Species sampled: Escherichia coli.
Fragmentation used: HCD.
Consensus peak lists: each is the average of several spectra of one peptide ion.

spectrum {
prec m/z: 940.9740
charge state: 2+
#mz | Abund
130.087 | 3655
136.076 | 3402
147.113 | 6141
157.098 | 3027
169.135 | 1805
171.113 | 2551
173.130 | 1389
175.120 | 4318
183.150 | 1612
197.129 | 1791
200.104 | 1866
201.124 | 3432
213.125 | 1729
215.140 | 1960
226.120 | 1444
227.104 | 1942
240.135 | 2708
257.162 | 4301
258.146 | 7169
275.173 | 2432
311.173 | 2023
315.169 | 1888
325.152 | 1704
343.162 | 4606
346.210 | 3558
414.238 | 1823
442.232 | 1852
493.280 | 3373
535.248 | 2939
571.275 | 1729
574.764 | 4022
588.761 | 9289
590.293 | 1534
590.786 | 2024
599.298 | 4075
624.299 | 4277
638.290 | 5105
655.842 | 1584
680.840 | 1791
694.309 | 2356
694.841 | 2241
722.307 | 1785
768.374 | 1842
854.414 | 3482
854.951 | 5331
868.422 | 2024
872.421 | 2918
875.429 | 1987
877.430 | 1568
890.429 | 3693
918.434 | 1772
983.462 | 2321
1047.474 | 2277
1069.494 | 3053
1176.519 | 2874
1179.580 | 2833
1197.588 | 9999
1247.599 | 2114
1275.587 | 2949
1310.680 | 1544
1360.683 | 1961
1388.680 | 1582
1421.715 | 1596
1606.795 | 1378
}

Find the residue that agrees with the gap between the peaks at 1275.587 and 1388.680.
Spacing 113.093 -> leucine or isoleucine (L/I), residue mass 113.084.

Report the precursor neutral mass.
1879.933 Da = 2 × (m/z − 1.00728).

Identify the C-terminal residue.
Lysine (K).

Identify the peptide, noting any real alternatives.
GDLGVEIPVEEVIFAQK + a potassium ion in place of a proton (+37.956 Da) (site open)
Conf.: 99%

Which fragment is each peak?
  1197.588 y10
  258.146 a3
  147.113 y1
  854.951 y15^2
  343.162 b4
  257.162 y2-18
  599.298 y10^2
  130.087 y1-17
  346.210 y3
  493.280 y4
  157.098 int. GV
  1275.587 b12
  1176.519 b11
  1179.580 y10-18
  171.113 int. LG
  275.173 y2
  983.462 y8-18
  1047.474 b10
  1247.599 a12
  590.786 y10-17^2
  1360.683 a13
  315.169 a4
  200.104 int. AQ
  442.232 b5
  414.238 a5
  169.135 int. PV-28
  197.129 int. PV
  571.275 b6
  325.152 b4-18
  1421.715 y12-18
  655.842 y11^2
  1388.680 b13
  1310.680 y11
  590.293 y10-18^2
  1606.795 b15